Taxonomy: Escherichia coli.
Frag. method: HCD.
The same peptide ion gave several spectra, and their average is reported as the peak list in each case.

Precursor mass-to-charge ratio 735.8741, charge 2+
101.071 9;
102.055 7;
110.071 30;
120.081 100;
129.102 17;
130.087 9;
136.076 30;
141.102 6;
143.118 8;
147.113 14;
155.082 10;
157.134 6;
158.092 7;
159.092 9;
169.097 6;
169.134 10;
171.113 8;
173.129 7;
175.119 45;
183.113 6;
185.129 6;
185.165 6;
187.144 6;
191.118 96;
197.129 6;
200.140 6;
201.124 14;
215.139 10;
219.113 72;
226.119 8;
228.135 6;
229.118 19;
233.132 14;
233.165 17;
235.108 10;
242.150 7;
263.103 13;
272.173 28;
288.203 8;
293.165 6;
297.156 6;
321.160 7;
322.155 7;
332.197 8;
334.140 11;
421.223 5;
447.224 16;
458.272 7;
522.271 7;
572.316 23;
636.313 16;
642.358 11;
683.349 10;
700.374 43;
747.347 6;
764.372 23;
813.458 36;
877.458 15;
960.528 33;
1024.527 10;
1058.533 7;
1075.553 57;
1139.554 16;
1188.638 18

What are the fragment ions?
101.071 imm Q
120.081 imm F
158.092 y1-NH3
173.129 internal TV-CO
175.119 y1
183.113 internal TV-H2O
191.118 a2
201.124 internal TV
219.113 b2
229.118 internal ID
235.108 internal DF-CO
242.150 internal LQ
263.103 internal DF
322.155 y2
332.197 b3
421.223 y3
447.224 b4
458.272 y4-CH4SO
522.271 y4
572.316 y5-CH4SO
636.313 y5
700.374 y6-CH4SO
747.347 y6-NH3
764.372 y6
813.458 y7-CH4SO
877.458 y7
960.528 y8-CH4SO
1024.527 y8
1075.553 y9-CH4SO
1139.554 y9
1188.638 y10-CH4SO

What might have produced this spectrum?
AFIDFLQNTVM[+15.9949]R
Confidence in the match: 0.99

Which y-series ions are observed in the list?
y1, y2, y3, y4, y5, y6, y7, y8 and y9.

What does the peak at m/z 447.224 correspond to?
Identity of m/z 447.224: b4 - the first 4 residues (AFID), charge 1+.

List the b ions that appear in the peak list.
b2, b3 and b4.